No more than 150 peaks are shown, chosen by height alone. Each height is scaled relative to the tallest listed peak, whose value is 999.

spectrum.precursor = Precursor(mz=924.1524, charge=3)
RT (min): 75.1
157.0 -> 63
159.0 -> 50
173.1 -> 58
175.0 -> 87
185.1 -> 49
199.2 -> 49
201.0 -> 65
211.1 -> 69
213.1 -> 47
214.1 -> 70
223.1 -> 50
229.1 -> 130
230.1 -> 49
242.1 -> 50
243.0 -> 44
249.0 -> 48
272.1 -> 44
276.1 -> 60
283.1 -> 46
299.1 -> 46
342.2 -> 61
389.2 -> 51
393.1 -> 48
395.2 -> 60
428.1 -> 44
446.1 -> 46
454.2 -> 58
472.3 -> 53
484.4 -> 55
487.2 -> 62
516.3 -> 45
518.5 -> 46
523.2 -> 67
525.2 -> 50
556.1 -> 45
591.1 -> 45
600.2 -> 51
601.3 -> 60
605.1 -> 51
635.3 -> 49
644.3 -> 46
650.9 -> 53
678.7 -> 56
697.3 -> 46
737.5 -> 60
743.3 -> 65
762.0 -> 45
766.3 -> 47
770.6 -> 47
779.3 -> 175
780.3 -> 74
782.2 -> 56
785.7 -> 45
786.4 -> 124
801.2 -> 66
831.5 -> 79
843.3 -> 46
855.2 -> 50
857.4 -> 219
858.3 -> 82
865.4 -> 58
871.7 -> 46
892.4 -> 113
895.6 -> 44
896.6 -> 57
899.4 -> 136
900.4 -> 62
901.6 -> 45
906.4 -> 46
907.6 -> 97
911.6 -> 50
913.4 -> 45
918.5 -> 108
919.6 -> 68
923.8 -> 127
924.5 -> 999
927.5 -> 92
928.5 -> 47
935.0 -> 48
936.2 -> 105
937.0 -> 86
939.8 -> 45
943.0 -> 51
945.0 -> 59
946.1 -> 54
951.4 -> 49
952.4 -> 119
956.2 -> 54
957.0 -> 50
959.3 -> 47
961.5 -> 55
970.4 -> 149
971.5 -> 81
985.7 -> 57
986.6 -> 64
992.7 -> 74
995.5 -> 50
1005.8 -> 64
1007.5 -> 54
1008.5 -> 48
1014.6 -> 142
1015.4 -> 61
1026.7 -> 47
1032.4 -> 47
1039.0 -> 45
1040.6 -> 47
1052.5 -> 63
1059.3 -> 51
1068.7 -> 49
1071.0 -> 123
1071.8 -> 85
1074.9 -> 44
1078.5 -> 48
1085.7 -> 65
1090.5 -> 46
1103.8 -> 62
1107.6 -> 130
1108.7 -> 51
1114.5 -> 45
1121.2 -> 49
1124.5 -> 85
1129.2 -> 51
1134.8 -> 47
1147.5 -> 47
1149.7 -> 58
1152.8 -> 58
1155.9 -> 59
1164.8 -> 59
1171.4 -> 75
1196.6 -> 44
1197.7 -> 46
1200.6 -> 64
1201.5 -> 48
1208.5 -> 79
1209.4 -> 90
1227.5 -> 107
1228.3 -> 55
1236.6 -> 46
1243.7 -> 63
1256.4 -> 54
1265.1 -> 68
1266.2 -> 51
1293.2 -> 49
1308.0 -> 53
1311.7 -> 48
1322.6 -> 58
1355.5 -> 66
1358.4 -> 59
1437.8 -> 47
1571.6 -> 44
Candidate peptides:
* KLGCEVLGVSVDSQFTHLAWINTPR: secure, 99%
Modified residues: none; Molecular formula: C124H196N34O36S; Precursor mass error: +2.9 ppm; Share of listed intensity explained: 23%; Cleavages seen: 17 of 24; Protein: Peroxiredoxin-2 (PRDX2, P32119); Position in protein: 67-91; Observed mass: 2769.435 Da
Ions assigned: 157.0 y1-H2O, 159.0 imm(W), 175.0 y1, 214.1 a2, 242.1 b2, 272.1 y2, 299.1 b3, 487.2 y4, 600.2 y5, 644.3 b13^2, 743.3 b7, 786.4 y6, 843.3 y14^2, 857.4 y7, 858.3 y7 M+1, 899.4 b9, 900.4 b9 M+1, 936.2 y16^2, 970.4 y8, 971.5 y8 M+1, 1014.6 y18^2, 1071.0 y19^2, 1090.5 y9-NH3, 1107.6 y9, 1108.7 y9 M+1, 1200.6 b12, 1201.5 b12 M+1, 1208.5 y10, 1236.6 y22^2, 1265.1 y23^2

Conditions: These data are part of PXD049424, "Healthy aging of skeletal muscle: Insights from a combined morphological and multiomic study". The specimen is from Homo sapiens. The sample: material: skeletal muscle biopsy; clinical group: healthy (no neuromuscular disorder); extract: whole tissue protein lysate, tryptic digest. Proteins were subjected to digestion with trypsin. The instrument in this experiment was Orbitrap Fusion Lumos; ions were fragmented by HCD. Fragments were measured at unit resolution, so match them within 0.5 m/z.